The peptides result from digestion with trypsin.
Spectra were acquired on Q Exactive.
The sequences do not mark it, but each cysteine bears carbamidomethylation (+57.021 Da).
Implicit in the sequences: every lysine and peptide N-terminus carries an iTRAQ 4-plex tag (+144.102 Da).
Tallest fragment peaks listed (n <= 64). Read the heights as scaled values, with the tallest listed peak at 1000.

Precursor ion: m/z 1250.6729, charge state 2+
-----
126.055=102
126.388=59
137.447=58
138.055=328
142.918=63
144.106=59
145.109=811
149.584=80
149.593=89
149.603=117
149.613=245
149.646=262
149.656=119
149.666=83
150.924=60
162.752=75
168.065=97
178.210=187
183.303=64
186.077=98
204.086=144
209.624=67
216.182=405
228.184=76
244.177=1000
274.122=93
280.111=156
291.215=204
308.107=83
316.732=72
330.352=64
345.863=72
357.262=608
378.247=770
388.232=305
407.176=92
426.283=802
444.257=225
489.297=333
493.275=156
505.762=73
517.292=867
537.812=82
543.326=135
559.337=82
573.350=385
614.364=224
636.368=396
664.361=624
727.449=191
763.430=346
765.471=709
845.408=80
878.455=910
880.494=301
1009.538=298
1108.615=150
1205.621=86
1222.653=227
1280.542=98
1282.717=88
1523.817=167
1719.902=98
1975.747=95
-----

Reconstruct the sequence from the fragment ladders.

Given a precursor m/z of 1250.6729 and a charge of 2+, the neutral mass equals 2499.331 Da.

The y-ion series, read from the C-terminus, with a start of 19.018 (water plus a proton):
y1 291.215: +272.197 = K(+144.10)
y2 378.247: +87.032 = S
y3 493.275: +115.028 = D
y4 765.471: +272.196 = K(+144.10)
y5 880.494: +115.023 = D
y6 1009.538: +129.044 = E
y7 1108.615: +99.077 = V
y8 1222.653: +114.038 = N
y(n) 1523.817: +301.164 = an open gap
The last y ion falls 976.52 short of MH+, which corresponds to an open gap

Take a proton (1.007) as the start and read the b series from the N-terminus:
b1 244.177: +243.170 = V with the terminal +144.10
b2 357.262: +113.085 = L/I
b3 517.292: +160.030 = C(+57.02)
b4 664.361: +147.069 = F
b5 763.430: +99.069 = V
b6 878.455: +115.025 = D

Between the cleavages of b 878.455 and y 1523.817, by the precursor mass: 99.07 = V

Partial sequence: VLCFVDV(301.164 Da)NVEDKDSK. Read L as L or I.

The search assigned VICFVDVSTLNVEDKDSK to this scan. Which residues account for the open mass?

301.164 Da is STL, whose residues add up to 301.164.
Its calculated mass is 2499.326 Da, and the precursor gives 2499.331.

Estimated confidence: 99%
Assignments:
mz,ion
145.109,whole tag
216.182,a1+
244.177,b1+
274.122,IC internal
280.111,CF-CO internal
291.215,y1+
308.107,CF internal
357.262,b2+
378.247,y2+
388.232,DK internal
407.176,CFV internal
489.297,a3+
493.275,y3+
517.292,b3+
636.368,a4+
664.361,b4+
763.430,b5+
765.471,y4+
878.455,b6+
880.494,y5+
1009.538,y6+
1108.615,y7+
1205.621,y8-NH3+
1222.653,y8+
1523.817,y11+
1719.902,y13-H2O+